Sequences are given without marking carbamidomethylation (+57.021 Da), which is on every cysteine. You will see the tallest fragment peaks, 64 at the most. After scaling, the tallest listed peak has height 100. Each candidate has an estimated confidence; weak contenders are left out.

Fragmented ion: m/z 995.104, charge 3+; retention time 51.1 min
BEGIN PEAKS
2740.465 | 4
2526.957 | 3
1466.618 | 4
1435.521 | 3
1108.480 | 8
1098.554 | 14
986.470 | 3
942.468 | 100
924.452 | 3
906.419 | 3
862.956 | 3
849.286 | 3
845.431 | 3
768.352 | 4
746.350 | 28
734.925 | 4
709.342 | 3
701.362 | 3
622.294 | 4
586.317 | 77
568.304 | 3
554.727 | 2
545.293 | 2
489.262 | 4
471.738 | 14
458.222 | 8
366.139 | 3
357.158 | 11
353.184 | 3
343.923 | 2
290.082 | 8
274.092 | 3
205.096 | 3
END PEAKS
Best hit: GFAGDGKLCSDIDECEMGVPVCPPASSK
Confidence: 0.90
Could also be: none found
Modified residues: only the fixed ones | Molecular formula: C123H195N33O45S4 | Intensity explained: 82% | Cleavages seen: 9 of 27 | From protein: Pro-epidermal growth factor (EGF, P01133) | Residues: 860-887
Annotated peaks: 205.096: b2, 290.082: int(EC), 353.184: int(PPAS), 357.158: int(PVC), 471.738: y9^2, 489.262: y5, 568.304: y6-H2O, 586.317: y6, 746.350: y7, 845.431: y8, 906.419: b9, 924.452: y9-H2O, 942.468: y9, 1098.554: y11, 1108.480: b11

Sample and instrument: Species sampled: Homo sapiens. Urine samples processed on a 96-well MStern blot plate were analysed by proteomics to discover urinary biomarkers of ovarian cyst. Sample conditions: material: urine; method: MStern blot, Q Exactive, 75 min gradient, DDA. For digestion, trypsin was used. Ions fragmented via HCD.